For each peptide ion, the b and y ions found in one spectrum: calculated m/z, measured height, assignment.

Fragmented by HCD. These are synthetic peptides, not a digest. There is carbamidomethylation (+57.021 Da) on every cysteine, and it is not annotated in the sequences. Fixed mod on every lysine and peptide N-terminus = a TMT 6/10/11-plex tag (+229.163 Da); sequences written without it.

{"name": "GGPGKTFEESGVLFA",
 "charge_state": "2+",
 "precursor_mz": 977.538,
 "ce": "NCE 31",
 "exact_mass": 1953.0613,
 "peaks": [[237.123,60,"y2"],[287.192,30,"b1"],[344.213,30,"b2"],[350.207,20,"y3"],[552.334,30,"b7^2+"],[616.856,120,"b8^2+"],[681.377,160,"b9^2+"],[724.893,120,"b10^2+"],[753.404,610,"b11^2+"],[802.938,1000,"b12^2+"],[855.545,20,"b5"],[859.480,760,"b13^2+"],[933.014,190,"b14^2+"]]}

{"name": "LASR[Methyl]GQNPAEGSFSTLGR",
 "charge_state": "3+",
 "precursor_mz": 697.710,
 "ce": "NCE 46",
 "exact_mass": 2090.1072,
 "peaks": [[175.119,970,"y1"],[232.140,340,"y2"],[336.224,70,"b4^2+"],[343.254,1000,"b1"],[345.224,240,"y3"],[364.734,50,"b5^2+"],[414.291,590,"b2"],[428.764,40,"b6^2+"],[446.272,140,"y4"],[485.785,600,"b7^2+"],[501.323,360,"b3"],[533.304,230,"y5"],[534.312,210,"b8^2+"],[569.830,240,"b9^2+"],[634.351,240,"b10^2+"],[662.862,270,"b11^2+"],[680.373,100,"y6"],[706.378,210,"b12^2+"],[767.405,110,"y7"],[824.426,430,"y8"],[856.520,40,"b6"],[953.469,270,"y9"],[970.563,80,"b7"],[1024.506,170,"y10"],[1121.559,250,"y11"],[1235.601,40,"y12"]]}

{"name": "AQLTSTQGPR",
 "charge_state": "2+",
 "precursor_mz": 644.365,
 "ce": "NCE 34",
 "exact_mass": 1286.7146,
 "peaks": [[175.119,571,"y1"],[272.172,198,"y2"],[301.207,1000,"b1"],[329.193,242,"y3"],[429.266,780,"b2"],[457.252,110,"y4"],[542.350,527,"b3"],[558.299,110,"y5"],[643.398,615,"b4"],[730.430,505,"b5"],[746.379,571,"y7"],[831.477,406,"b6"],[859.463,681,"y8"],[959.536,747,"b7"],[987.522,747,"y9"],[1016.557,583,"b8"]]}

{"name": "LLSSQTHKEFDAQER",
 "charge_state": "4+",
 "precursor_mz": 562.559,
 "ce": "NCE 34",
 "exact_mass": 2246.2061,
 "peaks": [[175.119,329,"y1"],[304.162,37,"y2"],[343.254,159,"b1"],[432.220,49,"y3"],[451.947,402,"b8^3+"],[456.338,244,"b2"],[463.576,402,"y9^3+"],[494.961,415,"b9^3+"],[497.258,183,"y10^3+"],[498.787,159,"b7^2+"],[503.257,512,"y4"],[539.944,24,"y11^3+"],[543.370,317,"b3"],[543.984,159,"b10^3+"],[568.955,61,"y12^3+"],[582.326,537,"b11^3+"],[597.966,49,"y13^3+"],[606.005,122,"b12^3+"],[618.284,268,"y5"],[626.330,1000,"y8^2+"],[630.402,293,"b4"],[635.660,73,"y14^3+"],[648.691,110,"b13^3+"],[691.705,146,"b14^3+"],[694.860,768,"y9^2+"],[745.383,451,"y10^2+"],[758.461,256,"b5"],[765.353,232,"y6"],[809.413,37,"y11^2+"],[852.929,37,"y12^2+"],[859.509,232,"b6"],[894.395,293,"y7"],[952.987,24,"y14^2+"]]}

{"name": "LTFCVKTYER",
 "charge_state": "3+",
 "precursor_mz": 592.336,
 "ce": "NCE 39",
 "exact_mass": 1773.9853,
 "peaks": [[175.119,1000,"y1"],[304.162,70,"y2"],[343.254,350,"b1"],[444.302,230,"b2"],[467.225,50,"y3"],[512.803,60,"y6^2+"],[568.273,120,"y4"],[591.370,260,"b3"],[604.367,500,"b6^2+"],[654.891,450,"b7^2+"],[666.353,140,"y8^2+"],[716.876,530,"y9^2+"],[736.423,150,"b8^2+"],[751.401,240,"b4"],[800.944,610,"b9^2+"],[850.469,70,"b5"],[925.530,50,"y5"]]}

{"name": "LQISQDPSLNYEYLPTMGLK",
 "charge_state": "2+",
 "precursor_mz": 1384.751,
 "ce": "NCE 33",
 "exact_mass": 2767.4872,
 "peaks": [[343.254,190,"b1"],[376.276,345,"y1"],[471.313,396,"b2"],[489.360,69,"y2"],[546.381,241,"y3"],[584.397,259,"b3"],[671.429,138,"b4"],[677.422,121,"y4"],[799.488,103,"b5"],[875.522,793,"y6"],[914.514,1000,"b6"],[988.606,138,"y7"],[1098.599,34,"b8"],[1151.670,52,"y8"],[1211.683,34,"b9"],[1280.712,34,"y9"],[1325.726,34,"b10"]]}

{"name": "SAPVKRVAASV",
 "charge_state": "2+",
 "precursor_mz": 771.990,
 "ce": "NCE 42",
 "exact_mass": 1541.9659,
 "peaks": [[205.118,60,"y2"],[317.202,1000,"b1"],[388.239,710,"b2"],[471.313,80,"b5^2+"],[480.314,30,"y7^2+"],[485.292,60,"b3"],[549.363,260,"b6^2+"],[578.374,150,"y9^2+"],[584.361,150,"b4"],[598.898,50,"b7^2+"],[602.362,110,"y6"],[613.893,70,"y10^2+"],[634.416,180,"b8^2+"],[669.935,90,"b9^2+"],[713.451,120,"b10^2+"],[959.620,60,"y7"],[1058.688,40,"y8"],[1155.741,320,"y9"],[1226.778,140,"y10"]]}

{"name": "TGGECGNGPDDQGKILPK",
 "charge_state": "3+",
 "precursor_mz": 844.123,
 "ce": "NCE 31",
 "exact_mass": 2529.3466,
 "peaks": [[331.218,150,"b1"],[376.276,120,"y1"],[388.239,40,"b2"],[445.261,40,"b3"],[473.328,840,"y2"],[528.881,70,"y5^2+"],[557.392,150,"y6^2+"],[574.303,140,"b4"],[586.413,260,"y3"],[621.421,1000,"y7^2+"],[678.934,590,"y8^2+"],[699.497,150,"y4"],[734.334,70,"b5"],[784.974,80,"y10^2+"],[813.485,160,"y11^2+"],[870.506,30,"y12^2+"],[899.017,70,"y13^2+"],[905.398,140,"b7"],[916.436,280,"b14^2+"],[962.420,80,"b8"],[972.978,280,"b15^2+"],[979.032,80,"y14^2+"],[1029.520,460,"b16^2+"],[1043.554,20,"y15^2+"],[1072.065,40,"y16^2+"],[1100.575,130,"y17^2+"],[1113.776,50,"y6"],[1174.500,260,"b10"],[1289.527,430,"b11"],[1417.585,40,"b12"]]}

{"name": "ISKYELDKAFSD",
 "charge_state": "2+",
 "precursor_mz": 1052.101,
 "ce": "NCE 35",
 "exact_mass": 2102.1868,
 "peaks": [[343.254,410,"b1"],[430.286,170,"b2"],[654.384,210,"b7^2+"],[787.544,280,"b3"],[796.440,1000,"y5"],[833.013,620,"b8^2+"],[868.532,750,"b9^2+"],[880.977,300,"y11^2+"],[911.467,240,"y6"],[942.066,450,"b10^2+"],[950.608,90,"b4"],[985.582,320,"b11^2+"],[1024.551,200,"y7"],[1079.650,290,"b5"],[1153.594,140,"y8"],[1192.734,140,"b6"],[1307.761,830,"b7"],[1316.657,140,"y9"]]}